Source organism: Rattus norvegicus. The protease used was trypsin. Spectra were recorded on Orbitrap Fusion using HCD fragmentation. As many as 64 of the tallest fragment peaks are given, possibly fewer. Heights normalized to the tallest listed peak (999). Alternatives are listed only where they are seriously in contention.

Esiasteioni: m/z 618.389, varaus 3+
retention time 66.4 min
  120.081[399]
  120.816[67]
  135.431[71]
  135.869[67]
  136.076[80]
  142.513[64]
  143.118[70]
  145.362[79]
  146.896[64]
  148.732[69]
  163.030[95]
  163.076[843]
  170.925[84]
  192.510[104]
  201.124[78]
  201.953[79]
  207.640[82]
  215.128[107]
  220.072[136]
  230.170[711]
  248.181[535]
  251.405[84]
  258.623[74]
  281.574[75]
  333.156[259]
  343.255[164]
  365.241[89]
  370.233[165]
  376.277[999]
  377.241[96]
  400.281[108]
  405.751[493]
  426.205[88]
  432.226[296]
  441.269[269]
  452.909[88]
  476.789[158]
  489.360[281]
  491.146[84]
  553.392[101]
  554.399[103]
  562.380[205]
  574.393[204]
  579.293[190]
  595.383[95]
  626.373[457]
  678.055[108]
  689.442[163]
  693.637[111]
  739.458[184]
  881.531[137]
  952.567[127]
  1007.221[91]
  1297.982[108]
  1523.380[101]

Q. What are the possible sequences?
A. {"[+229.1629]-GLPEIAAAVLEALK[+229.1629]": "high, 98%"}

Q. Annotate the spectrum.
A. 376.277 is y_1, 489.360 is y_2, 689.442 is y_4, 400.281 is b_2, 626.373 is b_4, 739.458 is b_5, 881.531 is b_7, 952.567 is b_8, 230.170 is tag ion

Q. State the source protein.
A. Probable gluconokinase (Idnk, Q32PY9), residues 172 to 185.

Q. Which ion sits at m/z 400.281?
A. The peak at m/z 400.281 comes from b_2, that is, the first 2 residues (GL), charge 1+.